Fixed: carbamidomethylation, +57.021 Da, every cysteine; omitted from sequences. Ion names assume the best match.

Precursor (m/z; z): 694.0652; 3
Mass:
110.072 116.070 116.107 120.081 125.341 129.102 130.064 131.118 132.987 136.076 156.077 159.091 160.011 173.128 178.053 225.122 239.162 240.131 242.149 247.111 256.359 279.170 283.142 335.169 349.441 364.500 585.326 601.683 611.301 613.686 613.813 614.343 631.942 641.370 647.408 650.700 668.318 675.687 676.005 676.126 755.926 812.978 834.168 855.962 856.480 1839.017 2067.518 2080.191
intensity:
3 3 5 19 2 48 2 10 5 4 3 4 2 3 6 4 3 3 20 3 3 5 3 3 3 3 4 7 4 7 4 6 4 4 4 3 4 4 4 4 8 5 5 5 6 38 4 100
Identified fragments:
279.17	y2 +FL
641.37	y5 +AKY
855.96	y16++
1839.02	y17 +K
242.15	b2 +LQ
755.93	b15++
225.12	b2-NH3
120.08	imm. F
136.08	imm. Y
Matches:
1. LQKSLAAATGKQELAKYFL, probability 0.90
Modified residues: none; Elemental formula: C96H158N24O27; Calculated monoisotopic mass: 2079.1728 Da; Mass error: +0.5 ppm; Matched intensity: 26%; Bonds covered: 5 of 18; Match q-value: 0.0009; Protein match: Somatostatin (Sst, P60041); Precursor neutral mass: 2079.174 Da; Order not fixed by the main ion series: L1-Q2, S4-L14, K16-Y17, F18-L19

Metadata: Material from Mus musculus was analysed. The peptides were analyzed without enzymatic digestion. The data come from Q Exactive.